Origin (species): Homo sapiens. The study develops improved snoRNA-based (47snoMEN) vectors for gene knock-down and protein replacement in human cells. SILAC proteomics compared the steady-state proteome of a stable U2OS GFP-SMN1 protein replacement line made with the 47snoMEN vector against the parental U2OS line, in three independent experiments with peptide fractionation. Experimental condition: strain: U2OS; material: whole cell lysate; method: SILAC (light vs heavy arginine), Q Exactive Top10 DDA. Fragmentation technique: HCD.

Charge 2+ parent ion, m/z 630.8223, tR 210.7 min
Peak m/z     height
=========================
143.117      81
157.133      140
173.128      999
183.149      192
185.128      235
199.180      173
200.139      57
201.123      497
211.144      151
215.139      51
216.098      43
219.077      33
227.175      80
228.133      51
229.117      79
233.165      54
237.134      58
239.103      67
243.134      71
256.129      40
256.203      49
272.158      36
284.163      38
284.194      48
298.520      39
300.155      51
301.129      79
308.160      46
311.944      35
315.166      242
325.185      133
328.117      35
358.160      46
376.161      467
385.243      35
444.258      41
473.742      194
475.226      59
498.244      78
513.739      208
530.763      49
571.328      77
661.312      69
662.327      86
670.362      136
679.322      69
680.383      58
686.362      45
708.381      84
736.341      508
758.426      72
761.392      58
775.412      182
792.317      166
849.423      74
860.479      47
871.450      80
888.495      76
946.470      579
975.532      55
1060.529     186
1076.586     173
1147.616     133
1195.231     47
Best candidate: SINPLGGFVHYG
Confidence in the match: 99%
Mods: none | Theoretical neutral mass: 1259.6299 Da | Share of listed intensity explained: 57% | Bonds covered: 8 of 11 | Protein match: Large ribosomal subunit protein uL3 (RPL3, P39023) | Location: 313-324 | Species: Homo sapiens | Precursor neutral mass: 1259.630 Da | Order not shown by the fragments: S1-I2, G7-F8, Y11-G12
Identified fragments: 173.13 -> a_2, 946.47 -> y_9, 736.34 -> y_7, 201.12 -> b_2, 376.16 -> y_3, 315.17 -> b_3, 473.74 -> y_9++, 183.15 -> int(PL-CO), 1060.53 -> y_10, 211.14 -> int(PL), 325.19 -> int(INP), 301.13 -> int(HY), 849.42 -> y_8, 679.32 -> y_6, 239.10 -> y_2, 475.23 -> y_4, 237.13 -> int(VH), 200.14 -> int(IN-CO), 228.13 -> int(IN), 530.76 -> y_10++